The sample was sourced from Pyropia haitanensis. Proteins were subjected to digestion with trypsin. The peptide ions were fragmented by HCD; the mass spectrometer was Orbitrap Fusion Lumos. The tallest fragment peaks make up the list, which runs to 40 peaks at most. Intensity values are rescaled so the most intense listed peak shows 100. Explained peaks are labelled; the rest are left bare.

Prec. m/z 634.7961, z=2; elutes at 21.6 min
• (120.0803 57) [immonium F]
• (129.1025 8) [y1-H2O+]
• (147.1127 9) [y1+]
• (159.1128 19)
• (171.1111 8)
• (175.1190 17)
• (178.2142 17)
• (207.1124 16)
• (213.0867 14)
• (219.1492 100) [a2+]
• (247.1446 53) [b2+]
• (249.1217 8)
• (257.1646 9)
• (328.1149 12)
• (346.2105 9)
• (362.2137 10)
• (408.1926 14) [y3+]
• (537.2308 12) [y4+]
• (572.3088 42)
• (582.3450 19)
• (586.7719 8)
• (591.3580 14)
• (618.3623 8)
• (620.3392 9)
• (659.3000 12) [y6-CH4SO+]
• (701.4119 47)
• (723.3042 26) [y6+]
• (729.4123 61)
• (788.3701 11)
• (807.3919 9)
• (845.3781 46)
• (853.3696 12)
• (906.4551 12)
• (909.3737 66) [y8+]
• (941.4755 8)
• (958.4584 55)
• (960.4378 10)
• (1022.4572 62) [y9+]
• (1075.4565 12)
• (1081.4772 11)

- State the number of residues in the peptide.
  Number of residues: 11.

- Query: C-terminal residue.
  Residue: lysine (K).

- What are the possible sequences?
    FVLGEGEENM[Oxidation]K: very strong, 99%

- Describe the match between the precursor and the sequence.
  Error +1.7 ppm vs. calculated m/z 634.7950.

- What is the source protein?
  Multifunctional fusion protein (tsf, M9PRZ8), residues 196 to 206.

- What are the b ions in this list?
  b2.

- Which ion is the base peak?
  mz=219.1492; ion=a2+; description=the first 2 residues (FV), charge 1+, minus CO